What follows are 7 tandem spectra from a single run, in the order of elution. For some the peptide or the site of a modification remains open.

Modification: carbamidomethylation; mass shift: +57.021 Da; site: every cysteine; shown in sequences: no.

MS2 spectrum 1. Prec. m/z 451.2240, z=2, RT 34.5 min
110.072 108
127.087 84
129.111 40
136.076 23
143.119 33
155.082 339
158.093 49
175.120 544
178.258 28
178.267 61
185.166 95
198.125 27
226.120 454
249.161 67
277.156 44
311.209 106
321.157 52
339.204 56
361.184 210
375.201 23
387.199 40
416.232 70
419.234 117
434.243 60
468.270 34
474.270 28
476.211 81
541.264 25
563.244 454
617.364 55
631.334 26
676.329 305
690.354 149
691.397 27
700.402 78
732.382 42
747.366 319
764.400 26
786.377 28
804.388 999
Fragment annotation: y1 +R at 175.120, y3 +AD at 361.184, y4 +D at 476.211, y5 +S at 563.244, y6 +L at 676.329, y7 +A at 747.366, y8 +G at 804.388, b2 +PG at 155.082, b3 +A at 226.120, b4 +L at 339.204, b6 +SD at 541.264, y1-NH3 at 158.093, y8-H2O at 786.377, a2 at 127.087, a3 at 198.125, a4 at 311.209
Assignment: PGALSDADR (99%)
Protein match: Polyphosphate kinase (ppk, Q2KA42); Location: 139-147; Order not fixed by the main ion series: A7-D8

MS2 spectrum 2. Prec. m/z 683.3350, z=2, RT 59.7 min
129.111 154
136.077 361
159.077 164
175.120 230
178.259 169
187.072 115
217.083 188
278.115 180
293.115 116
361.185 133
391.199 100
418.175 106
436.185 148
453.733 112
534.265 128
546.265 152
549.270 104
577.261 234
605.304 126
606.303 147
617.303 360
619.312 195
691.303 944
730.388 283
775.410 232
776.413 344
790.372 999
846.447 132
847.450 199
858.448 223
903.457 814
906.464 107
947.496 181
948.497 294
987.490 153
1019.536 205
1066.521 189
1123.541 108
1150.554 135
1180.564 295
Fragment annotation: y1 +R at 175.120, y5 at 534.265, y6 +A at 605.304, y8 +GL at 775.410, y9 +A at 846.447, y10 +T at 947.496, b5 at 418.175, y13-NH3++ at 617.303, y6 M+1 at 606.303, y8 M+1 at 776.413, y9 M+1 at 847.450, y10 M+1 at 948.497
Assignment: GGMTATAGLASANSR as its M+1 isotope (90%)
Protein match: Alcohol dehydrogenase protein (RHE_PD00107, Q8KIL9); Location: 285-299; Order not fixed by the main ion series: G1-A5, G8-L9, S11-S14

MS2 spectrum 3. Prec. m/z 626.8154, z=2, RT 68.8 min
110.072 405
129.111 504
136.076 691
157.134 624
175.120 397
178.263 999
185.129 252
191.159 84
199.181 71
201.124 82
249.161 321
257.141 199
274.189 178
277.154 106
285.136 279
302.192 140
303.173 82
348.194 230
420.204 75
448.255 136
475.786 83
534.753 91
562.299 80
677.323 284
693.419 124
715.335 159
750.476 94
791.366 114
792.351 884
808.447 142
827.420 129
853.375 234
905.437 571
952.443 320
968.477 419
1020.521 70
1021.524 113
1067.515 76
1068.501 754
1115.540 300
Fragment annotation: y1 +R at 175.120, y4 +ATT at 448.255, y5 +N at 562.299, y6 +N(deam) at 677.323, y7 +D at 792.351, y8 +L at 905.437, y9 +Y at 1068.501, y9++ at 534.753, b2 +AI at 185.129, b3 +Y at 348.194, a2 at 157.134, int. IY-CO at 249.161, int. IY at 277.154, Imm-Y at 136.076
Assignment: AIYLDN(deam)NATTR (85%); alternatively AIYLDNN(deam)ATTR (15%)
The peaks do not settle the modification site.
Protein match: Cysteine desulfurase (RHE_PD00222, Q79BF2); Location: 3-13; Order not fixed by the main ion series: A1-I2, A8-T10

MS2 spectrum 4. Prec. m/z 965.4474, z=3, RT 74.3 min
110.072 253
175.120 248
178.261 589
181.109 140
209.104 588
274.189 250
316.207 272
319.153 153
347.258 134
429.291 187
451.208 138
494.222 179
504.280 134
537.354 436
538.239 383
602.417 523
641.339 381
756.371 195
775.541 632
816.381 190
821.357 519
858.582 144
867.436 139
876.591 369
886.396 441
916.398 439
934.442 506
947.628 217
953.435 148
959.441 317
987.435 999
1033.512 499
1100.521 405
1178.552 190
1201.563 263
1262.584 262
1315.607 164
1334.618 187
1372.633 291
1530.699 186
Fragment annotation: y1 +R at 175.120, y2 +V at 274.189, y4 +TE at 504.280, y5 +H at 641.339, y6 +D at 756.371, y7 +C at 916.398, y8 +A at 987.435, y8++ at 494.222, y9 +I at 1100.521, y10 +T at 1201.563, y11 +N at 1315.607, y12 +G at 1372.633, y14 +GT at 1530.699, y15++ +T at 816.381, y22++ at 1178.552, b2 +HA at 209.104, b4 +QN at 451.208, b5 +S at 538.239, b8 +PGE at 821.357, b9 +L at 934.442, b10 +V at 1033.512, b12 +ND at 1262.584, b3-H2O at 319.153, a2 at 181.109, parent-NH3+++ at 959.441, Imm-H at 110.072
Assignment: HAQNSPGELVNDTGTGNTIACDHTEVR as its M+1 isotope (99%)
Protein match: Glycosyl hydrolase (Glycogen debranching) protein (glgXch, Q2K483); Location: 277-303; Order not fixed by the main ion series: H1-A2, Q3-N4, P6-E8, N11-D12, G14-T15, T24-E25

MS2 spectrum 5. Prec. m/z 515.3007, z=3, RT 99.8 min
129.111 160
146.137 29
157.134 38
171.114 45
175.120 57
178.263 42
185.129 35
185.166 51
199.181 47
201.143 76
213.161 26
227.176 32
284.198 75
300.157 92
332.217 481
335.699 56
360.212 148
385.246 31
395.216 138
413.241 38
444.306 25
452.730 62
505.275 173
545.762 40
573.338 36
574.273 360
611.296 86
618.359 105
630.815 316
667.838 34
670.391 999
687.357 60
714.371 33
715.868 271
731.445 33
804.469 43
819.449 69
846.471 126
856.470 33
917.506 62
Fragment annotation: no assignments
Assignment: no peptide assigned

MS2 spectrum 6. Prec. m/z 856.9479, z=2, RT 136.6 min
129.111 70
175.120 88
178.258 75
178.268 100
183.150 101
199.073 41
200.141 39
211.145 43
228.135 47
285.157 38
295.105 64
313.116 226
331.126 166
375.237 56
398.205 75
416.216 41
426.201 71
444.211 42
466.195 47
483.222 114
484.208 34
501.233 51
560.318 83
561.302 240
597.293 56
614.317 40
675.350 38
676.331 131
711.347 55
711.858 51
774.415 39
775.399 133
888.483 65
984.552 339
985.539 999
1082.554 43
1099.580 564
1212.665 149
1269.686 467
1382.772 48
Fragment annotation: y1 +R at 175.120, y3 +SL at 375.237, y5 +GQ(deam) at 561.302, y6 +D at 676.331, y7 +V at 775.399, y8 +I at 888.483, y9 +P at 985.539, y10 +N at 1099.580, y11 +L at 1212.665, y12 +G at 1269.686, y13 +L at 1382.772, b3 +ESN at 331.126, b4 +L at 444.211, b5 +G at 501.233, b6 +L at 614.317, y10-NH3 at 1082.554, b2-H2O at 199.073, b3-H2O at 313.116, b4-H2O at 426.201, b5-H2O at 483.222, b5-NH3 at 484.208, b6-NH3 at 597.293, a4 at 416.216, int. PI-CO at 183.150, int. NL-CO at 200.141, int. PI at 211.145, int. NL at 228.135, int. NLG at 285.157
Assignment: ESNLGLNPIVDGQ(deam)SLR (95%)
Protein match: Ribosome-recycling factor (frr, Q2K8Y4); Location: 85-100; Order not fixed by the main ion series: E1-N3, G12-Q13, S14-L15

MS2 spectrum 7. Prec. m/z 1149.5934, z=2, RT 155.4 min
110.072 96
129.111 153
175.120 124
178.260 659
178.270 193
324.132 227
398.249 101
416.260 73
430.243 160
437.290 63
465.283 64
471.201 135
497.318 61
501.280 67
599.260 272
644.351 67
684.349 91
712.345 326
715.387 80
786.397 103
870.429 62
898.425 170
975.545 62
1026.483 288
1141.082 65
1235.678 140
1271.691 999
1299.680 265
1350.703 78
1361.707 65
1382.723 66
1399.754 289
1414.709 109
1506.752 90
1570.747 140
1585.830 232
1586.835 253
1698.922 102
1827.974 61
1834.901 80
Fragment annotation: y1 +R at 175.120, y6 at 644.351, y7 +A at 715.387, y9 +FL at 975.545, y12 +PQA at 1271.691, y13 +Q at 1399.754, y14 +W at 1585.830, y15 +L at 1698.922, b3 +ADH at 324.132, b4 +F at 471.201, b5 +Q at 599.260, b6 +L at 712.345, b7 +W at 898.425, b8 +Q at 1026.483, y13-NH3 at 1382.723, b16-H2O at 1834.901, a6 at 684.349, a7 at 870.429, Imm-H at 110.072, y14 M+1 at 1586.835
Assignment: ADHFQLWQPQAFLAAQAQAR as its M+1 isotope (99%)
Protein match: Transcriptional regulator MraZ (mraZ, Q2K6B2); Location: 180-199; Order not fixed by the main ion series: A1-H3, P9-A11, F12-L13, A15-A19

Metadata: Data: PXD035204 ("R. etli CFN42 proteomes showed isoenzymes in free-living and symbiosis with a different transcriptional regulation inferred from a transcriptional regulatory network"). The material is from Rhizobium etli CFN 42. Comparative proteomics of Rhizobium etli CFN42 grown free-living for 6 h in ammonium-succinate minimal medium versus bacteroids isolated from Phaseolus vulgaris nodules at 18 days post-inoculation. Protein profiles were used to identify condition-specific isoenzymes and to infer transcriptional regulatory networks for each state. Conditions of this sample: strain: CFN42; material: bacteroids from root nodules; setting: symbiosis with Phaseolus vulgaris; time: 18 days post-inoculation. For digestion, trypsin was used. The spectra come from LTQ, and fragmentation was by HCD.